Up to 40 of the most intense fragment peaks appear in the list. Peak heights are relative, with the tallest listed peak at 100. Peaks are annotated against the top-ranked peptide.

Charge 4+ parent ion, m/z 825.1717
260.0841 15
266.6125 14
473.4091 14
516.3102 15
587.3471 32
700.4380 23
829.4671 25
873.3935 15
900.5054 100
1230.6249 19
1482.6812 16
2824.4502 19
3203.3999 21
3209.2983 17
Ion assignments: 516.3102 -> y4; 587.3471 -> y5; 700.4380 -> y6; 829.4671 -> y7; 900.5054 -> y8; 1230.6249 -> b11
Putative IDs:
  SIILLHAC[+57.0215]AHNPTGVDPTADQWAELADLLR, low, 60%
Measured neutral mass: 3296.658 Da

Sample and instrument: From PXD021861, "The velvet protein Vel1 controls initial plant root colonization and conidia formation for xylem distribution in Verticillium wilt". Sample from Verticillium dahliae JR2. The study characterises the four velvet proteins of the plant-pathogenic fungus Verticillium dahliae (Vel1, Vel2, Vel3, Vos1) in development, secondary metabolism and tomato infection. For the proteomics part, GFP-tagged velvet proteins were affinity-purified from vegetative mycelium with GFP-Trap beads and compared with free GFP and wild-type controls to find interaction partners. Peptides were generated by digestion with trypsin. Measured on Q Exactive HF. Multiply charged fragments may be listed at their singly charged m/z, since the data were charge-deconvoluted.